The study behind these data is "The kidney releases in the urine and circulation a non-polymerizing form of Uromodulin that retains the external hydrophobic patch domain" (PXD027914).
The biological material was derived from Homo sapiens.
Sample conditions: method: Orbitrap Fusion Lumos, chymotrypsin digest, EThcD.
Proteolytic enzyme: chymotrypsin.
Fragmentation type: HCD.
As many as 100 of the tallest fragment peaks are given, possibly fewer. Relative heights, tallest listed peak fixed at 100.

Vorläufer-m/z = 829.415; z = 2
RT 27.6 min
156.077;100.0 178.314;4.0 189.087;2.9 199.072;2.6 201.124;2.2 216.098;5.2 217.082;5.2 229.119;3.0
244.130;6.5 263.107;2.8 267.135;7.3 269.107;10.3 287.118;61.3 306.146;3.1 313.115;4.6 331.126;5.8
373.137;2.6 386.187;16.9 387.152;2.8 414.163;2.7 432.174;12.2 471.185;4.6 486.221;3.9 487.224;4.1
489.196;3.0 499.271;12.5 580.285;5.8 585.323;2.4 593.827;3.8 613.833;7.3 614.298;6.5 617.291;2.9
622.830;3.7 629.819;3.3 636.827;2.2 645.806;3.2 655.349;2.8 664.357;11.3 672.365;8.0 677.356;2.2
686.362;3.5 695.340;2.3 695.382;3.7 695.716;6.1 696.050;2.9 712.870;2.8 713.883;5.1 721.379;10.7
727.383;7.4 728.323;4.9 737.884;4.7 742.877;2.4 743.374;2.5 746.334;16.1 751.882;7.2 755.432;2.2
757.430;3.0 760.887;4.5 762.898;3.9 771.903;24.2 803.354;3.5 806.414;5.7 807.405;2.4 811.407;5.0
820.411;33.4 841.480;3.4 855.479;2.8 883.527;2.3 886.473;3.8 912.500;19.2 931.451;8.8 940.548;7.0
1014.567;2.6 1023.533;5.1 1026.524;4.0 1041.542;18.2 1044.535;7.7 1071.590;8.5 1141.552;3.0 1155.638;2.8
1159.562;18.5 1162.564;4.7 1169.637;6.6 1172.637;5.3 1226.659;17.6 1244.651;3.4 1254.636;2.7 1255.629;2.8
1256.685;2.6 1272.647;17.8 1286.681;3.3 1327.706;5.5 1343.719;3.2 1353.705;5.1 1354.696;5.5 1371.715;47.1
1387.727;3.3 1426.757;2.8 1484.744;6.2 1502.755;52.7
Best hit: DTNTGKEGKLDIVMH (99%)
Modified residues: none | Molecular formula: C69H116N20O25S | Calculated mass: 1656.8141 Da | Explained intensity: 81% | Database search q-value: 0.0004 | Protein: Olfactomedin-4 (OLFM4, Q6UX06) | Taxon: Homo sapiens | Neutral mass: 1656.815 Da | Specificity: one end was not made by the enzyme
Labelled peaks:
156.077: y1
189.087: a2
199.072: b2-H2O
201.124: internal LD-CO
216.098: internal TN
217.082: b2
229.119: internal LD
269.107: y2-H2O
287.118: y2
313.115: b3-H2O
331.126: b3
386.187: y3
414.163: b4-H2O
432.174: b4
471.185: b5-H2O
489.196: b5
499.271: y4
580.285: b11^2+
585.323: y10^2+
613.833: y11^2+
614.298: y5
617.291: b6
636.827: b12^2+
655.349: y12-H2O^2+
664.357: y12^2+
677.356: b13-H2O^2+
686.362: b13^2+
712.870: y13-NH3^2+
721.379: y13^2+
727.383: y6
728.323: b7-H2O
742.877: b14-H2O^2+
743.374: b14-NH3^2+
746.334: b7
751.882: b14^2+
762.898: y14-H2O^2+
771.903: y14^2+
803.354: b8
820.411: parent-H2O^2+
855.479: y7
912.500: y8
931.451: b9
1023.533: y9-H2O
1026.524: b10-H2O
1041.542: y9
1044.535: b10
1141.552: b11-H2O
1159.562: b11
1169.637: y10
1226.659: y11
1244.651: a12
1254.636: b12-H2O
1255.629: b12-NH3
1272.647: b12
1327.706: y12
1343.719: a13
1353.705: b13-H2O
1354.696: b13-NH3
1371.715: b13
1484.744: b14-H2O
1502.755: b14